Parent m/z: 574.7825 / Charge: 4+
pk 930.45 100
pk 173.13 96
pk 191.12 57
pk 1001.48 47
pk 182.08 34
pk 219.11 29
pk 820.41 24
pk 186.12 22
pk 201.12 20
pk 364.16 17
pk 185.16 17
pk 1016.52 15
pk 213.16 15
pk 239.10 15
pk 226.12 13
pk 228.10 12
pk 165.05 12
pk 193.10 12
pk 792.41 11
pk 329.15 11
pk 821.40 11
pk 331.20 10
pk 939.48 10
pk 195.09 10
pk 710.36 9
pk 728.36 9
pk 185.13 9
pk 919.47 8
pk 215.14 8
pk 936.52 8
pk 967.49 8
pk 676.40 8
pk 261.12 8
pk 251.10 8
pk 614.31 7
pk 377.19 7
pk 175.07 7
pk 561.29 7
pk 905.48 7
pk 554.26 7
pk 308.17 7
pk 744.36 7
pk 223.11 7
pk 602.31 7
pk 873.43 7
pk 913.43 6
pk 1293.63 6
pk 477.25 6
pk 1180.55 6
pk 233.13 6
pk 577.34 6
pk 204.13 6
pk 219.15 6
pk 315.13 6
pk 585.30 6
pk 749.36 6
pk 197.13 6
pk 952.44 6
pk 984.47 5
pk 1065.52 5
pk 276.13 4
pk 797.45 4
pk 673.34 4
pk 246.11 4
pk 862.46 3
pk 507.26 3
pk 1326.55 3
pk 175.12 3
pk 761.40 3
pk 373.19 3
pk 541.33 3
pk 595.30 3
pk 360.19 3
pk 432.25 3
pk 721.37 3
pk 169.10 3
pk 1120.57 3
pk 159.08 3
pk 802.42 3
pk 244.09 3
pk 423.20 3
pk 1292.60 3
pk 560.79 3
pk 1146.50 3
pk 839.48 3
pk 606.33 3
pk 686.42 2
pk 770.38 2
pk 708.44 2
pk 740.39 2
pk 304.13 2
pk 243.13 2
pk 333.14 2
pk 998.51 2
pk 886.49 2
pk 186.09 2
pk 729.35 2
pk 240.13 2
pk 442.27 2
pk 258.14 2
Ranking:
- SISSASYIGHLDLSHNHLC(cam)GK [almost certain]
Modifications: carbamidomethylation on C19 | Chemical formula: C98H154N30O32S | Theoretical neutral mass: 2295.1066 Da | Precursor error: -2.5 ppm | Explained intensity: 25% | Observed mass: 2295.101 Da
Interpreted peaks:
173.13,a2
186.12,y2-H2O
201.12,b2
204.13,y2
228.10,int. SSA-H2O
246.11,int. SSA
308.17,int. IGH
333.14,int. SSAS
364.16,y3
423.20,int. GHLD
477.25,y4
614.31,y5
728.36,y6
744.36,y13++
873.43,y15-H2O++
952.44,y8
1065.52,y9
1180.55,y10
1293.63,y11

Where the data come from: Sampled organism(s): Glycine max. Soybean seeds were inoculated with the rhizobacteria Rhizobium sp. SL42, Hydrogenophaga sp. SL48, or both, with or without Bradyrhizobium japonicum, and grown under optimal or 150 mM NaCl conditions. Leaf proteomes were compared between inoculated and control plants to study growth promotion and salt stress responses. Recorded for this sample: material: leaf; setting: growth chamber, vermiculite; time: 28 days after planting. The digesting enzyme was trypsin. The data come from Q Exactive HF.